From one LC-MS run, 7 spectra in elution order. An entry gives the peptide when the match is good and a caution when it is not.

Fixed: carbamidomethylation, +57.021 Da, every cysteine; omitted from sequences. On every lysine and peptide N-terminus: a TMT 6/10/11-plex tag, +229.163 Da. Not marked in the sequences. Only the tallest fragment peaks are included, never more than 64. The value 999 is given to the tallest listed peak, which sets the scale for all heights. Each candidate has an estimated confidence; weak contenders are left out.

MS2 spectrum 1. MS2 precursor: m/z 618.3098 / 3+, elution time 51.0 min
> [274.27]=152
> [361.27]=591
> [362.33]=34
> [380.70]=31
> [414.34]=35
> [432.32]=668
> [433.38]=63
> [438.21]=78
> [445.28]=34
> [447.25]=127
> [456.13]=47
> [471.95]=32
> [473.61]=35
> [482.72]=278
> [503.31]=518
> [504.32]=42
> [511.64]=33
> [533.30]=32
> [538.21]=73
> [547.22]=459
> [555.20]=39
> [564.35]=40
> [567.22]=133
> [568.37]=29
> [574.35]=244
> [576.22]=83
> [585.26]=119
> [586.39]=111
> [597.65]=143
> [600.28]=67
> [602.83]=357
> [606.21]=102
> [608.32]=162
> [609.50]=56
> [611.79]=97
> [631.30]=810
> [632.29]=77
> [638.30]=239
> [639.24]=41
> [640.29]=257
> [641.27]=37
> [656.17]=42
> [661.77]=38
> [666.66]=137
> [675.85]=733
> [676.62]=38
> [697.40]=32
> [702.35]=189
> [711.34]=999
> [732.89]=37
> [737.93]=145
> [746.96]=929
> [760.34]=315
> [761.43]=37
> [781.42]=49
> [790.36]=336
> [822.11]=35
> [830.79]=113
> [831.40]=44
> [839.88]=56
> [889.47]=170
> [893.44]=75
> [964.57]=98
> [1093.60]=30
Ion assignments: none
Best hit: no reliable match

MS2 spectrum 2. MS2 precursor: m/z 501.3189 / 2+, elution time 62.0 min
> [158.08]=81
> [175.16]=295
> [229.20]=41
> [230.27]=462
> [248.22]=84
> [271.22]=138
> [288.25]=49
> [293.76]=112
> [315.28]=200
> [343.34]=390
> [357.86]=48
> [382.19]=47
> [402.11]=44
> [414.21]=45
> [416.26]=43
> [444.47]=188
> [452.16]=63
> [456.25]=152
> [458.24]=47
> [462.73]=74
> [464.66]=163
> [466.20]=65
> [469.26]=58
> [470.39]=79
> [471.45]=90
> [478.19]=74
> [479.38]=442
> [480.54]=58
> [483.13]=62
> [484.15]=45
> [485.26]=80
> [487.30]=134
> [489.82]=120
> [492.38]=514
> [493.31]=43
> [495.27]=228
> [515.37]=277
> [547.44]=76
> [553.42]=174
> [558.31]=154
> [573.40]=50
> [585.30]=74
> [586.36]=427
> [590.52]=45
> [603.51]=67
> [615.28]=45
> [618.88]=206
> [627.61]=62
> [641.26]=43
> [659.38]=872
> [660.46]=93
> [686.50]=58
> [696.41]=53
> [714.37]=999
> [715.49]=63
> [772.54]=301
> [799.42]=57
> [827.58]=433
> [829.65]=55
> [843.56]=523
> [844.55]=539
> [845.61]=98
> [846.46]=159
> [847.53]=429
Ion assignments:
175.16	y1 +R
288.25	y2 +I
487.30	y4 +AQ
558.31	y5 +A
659.38	y6 +T
343.34	b1 +L
515.37	b3 +TA
586.36	b4 +A
714.37	b5 +Q
827.58	b6 +I
158.08	y1-NH3
271.22	y2-NH3
469.26	y4-H2O
696.41	b5-H2O
315.28	a1
686.50	a5
492.38	precursor-H2O²⁺
660.46	y6 isotope
715.49	b5 isotope
Best hit: LTAAQIR - 90% or LTAAQLR - 5%
Mods: only the fixed ones
Monoisotopic mass: 1000.6232 Da
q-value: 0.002

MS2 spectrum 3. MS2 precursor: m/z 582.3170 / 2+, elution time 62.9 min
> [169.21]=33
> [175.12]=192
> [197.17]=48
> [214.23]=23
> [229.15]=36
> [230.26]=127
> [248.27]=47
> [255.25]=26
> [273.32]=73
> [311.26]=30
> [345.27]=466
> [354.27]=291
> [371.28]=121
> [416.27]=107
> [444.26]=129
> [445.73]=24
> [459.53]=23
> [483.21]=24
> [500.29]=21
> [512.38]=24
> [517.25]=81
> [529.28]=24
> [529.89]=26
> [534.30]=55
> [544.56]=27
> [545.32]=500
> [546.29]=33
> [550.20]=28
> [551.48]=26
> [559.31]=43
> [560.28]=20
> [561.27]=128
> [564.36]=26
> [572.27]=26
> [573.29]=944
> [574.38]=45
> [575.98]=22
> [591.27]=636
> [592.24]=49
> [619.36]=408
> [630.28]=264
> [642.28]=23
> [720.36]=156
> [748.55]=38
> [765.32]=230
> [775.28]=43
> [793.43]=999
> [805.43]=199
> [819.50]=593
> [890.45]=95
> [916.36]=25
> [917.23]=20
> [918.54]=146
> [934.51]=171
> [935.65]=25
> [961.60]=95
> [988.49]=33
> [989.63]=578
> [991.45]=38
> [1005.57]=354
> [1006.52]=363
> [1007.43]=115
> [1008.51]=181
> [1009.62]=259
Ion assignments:
175.12	y1 +R
371.28	y3 +PV
534.30	y4 +Y
591.27	y5 +G
720.36	y6 +E
819.50	y7 +V
345.27	b1 +D
444.26	b2 +V
630.28	b4 +EG
793.43	b5 +Y
890.45	b6 +P
989.63	b7 +V
354.27	y3-NH3
517.25	y4-NH3
416.27	a2
545.32	a3
592.24	y5 isotope
Best hit: DVEGYPVR - 98%
Mods: only the fixed ones
Monoisotopic mass: 1162.6185 Da
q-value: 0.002

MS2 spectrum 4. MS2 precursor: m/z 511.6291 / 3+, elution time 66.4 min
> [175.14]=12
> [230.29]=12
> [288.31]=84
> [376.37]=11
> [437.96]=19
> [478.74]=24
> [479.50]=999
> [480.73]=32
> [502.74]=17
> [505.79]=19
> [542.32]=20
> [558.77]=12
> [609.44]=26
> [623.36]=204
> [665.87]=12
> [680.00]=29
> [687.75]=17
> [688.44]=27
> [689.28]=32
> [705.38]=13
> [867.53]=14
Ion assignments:
288.31	y2 +LR
623.36	b9²⁺
680.00	b10²⁺ +L
688.44	b4-NH3
Best hit: LQAYASRPELR - 85%
Mods: only the fixed ones
Monoisotopic mass: 1531.8674 Da
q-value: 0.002

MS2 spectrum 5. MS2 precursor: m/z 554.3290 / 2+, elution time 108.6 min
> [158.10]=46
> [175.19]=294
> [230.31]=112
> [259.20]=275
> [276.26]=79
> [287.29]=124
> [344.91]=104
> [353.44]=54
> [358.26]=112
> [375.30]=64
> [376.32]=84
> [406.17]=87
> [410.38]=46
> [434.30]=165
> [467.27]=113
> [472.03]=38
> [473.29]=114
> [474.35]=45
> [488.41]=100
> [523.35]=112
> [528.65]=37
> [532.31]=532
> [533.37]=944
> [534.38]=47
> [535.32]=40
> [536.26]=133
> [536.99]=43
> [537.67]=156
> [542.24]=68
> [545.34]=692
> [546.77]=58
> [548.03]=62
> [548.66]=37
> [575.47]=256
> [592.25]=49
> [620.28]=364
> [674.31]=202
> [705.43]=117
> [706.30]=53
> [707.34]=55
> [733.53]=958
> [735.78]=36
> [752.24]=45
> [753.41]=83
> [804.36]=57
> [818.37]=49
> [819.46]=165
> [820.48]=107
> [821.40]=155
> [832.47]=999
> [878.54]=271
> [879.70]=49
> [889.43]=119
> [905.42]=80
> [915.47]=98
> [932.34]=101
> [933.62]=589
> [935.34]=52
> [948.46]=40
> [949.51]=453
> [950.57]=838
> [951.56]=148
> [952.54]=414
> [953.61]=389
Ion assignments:
175.19	y1 +R
375.30	y3 +SL
488.41	y4 +L
575.47	y5 +S
533.37	b2 +M[Oxidation]R
620.28	b3 +S
733.53	b4 +L
933.62	b6 +SL
158.10	y1-NH3
358.26	y3-NH3
545.34	precursor-H2O²⁺
534.38	b2 isotope
Best hit: M[Oxidation]RSLSLR - 35% or RM[Oxidation]SLSLR - 15%

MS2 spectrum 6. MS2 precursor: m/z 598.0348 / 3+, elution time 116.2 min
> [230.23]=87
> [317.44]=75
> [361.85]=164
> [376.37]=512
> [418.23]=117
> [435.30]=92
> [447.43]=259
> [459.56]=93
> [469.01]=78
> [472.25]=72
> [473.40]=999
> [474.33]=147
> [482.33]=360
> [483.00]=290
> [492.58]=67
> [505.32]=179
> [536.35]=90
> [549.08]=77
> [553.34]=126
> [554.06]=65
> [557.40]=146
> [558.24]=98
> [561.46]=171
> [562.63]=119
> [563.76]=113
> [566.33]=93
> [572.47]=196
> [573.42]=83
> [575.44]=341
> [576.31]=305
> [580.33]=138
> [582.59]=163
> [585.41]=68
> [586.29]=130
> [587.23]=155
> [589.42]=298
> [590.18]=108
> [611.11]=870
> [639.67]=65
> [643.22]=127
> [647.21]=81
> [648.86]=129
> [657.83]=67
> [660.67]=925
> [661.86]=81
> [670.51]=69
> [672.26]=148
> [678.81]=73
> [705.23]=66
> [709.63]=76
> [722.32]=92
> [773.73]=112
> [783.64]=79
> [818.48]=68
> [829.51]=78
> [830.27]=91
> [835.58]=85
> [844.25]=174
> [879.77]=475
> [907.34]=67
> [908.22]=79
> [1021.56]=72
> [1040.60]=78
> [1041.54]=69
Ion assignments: none
Best hit: no reliable match

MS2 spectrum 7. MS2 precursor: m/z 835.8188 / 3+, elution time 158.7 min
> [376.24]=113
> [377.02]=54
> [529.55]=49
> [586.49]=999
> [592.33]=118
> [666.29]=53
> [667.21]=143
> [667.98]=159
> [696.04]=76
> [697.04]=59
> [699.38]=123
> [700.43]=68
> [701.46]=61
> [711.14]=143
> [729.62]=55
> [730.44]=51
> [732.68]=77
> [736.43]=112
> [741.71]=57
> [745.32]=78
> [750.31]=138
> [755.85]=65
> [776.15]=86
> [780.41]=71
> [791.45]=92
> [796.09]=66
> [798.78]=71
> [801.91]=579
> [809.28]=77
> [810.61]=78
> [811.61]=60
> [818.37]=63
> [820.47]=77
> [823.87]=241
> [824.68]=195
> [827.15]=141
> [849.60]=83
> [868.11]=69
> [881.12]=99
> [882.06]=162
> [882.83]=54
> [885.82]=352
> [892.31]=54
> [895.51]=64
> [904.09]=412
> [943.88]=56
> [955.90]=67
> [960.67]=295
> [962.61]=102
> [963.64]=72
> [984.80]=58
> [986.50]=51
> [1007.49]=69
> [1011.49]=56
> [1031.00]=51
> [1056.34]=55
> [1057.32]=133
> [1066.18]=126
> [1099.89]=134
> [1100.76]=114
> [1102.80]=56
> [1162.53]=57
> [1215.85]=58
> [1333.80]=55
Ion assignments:
376.24	y1 +K
586.49	y3 +PL
699.38	y4 +L
885.82	y6 +GE
1031.00	y17²⁺
592.33	b4
1333.80	b11
667.21	b11²⁺
711.14	b12²⁺ +S
904.09	b16²⁺
960.67	b17²⁺ +L
801.91	b14-H2O²⁺
700.43	y4 isotope
Best hit: AGSFPPTAVYLSSLGELPLK - 90%
Mods: only the fixed ones
Monoisotopic mass: 2504.4296 Da
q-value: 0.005

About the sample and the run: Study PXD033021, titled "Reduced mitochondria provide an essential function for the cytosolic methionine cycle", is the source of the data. Sample from Paratrimastix pyriformis. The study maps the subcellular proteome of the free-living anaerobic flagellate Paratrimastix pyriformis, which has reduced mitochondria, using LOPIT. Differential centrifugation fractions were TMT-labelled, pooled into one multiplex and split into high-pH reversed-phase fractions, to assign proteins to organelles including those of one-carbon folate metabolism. Recorded for this sample: material: cells; tmt channels: differential centrifugation subcellular fractions (LOPIT). The peptides come from proteins digested with trypsin. These are CID spectra acquired on Orbitrap Fusion. MS2 resolution: low (0.5 m/z tolerance).